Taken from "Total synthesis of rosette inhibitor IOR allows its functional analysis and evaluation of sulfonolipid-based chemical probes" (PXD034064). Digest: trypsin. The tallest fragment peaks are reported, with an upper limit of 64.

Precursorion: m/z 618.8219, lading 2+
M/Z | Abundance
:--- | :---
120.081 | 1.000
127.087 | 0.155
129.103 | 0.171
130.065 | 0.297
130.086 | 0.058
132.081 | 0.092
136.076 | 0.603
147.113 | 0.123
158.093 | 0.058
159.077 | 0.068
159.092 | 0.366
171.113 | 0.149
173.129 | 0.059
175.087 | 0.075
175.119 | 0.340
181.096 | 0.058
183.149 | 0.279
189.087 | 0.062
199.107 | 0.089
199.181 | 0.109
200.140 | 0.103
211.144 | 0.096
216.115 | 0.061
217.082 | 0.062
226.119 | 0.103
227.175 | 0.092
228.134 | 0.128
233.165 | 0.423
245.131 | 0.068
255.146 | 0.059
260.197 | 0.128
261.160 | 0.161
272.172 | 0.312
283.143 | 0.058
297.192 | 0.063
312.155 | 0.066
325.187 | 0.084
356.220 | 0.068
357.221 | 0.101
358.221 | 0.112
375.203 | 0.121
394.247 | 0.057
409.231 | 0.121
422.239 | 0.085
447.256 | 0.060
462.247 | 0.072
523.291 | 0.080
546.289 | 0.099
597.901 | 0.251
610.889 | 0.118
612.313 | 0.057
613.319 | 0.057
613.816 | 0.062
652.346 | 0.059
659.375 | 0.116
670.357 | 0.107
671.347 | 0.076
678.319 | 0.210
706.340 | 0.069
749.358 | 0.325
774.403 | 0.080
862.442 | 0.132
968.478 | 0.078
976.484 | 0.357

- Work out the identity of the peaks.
  120.081 [F immonium], 158.093 [y1-NH3], 159.092 [W immonium], 175.119 [y1], 233.165 [a2], 261.160 [b2], 375.203 [b3], 462.247 [y3], 678.319 [y5], 749.358 [y6], 862.442 [y7], 976.484 [y8]

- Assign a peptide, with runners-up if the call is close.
  FLNLASEWTR, 0.99

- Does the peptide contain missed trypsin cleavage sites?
  Missed cleavages: none.

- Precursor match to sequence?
  Calculated m/z 618.8222 implies an error of -0.5 ppm.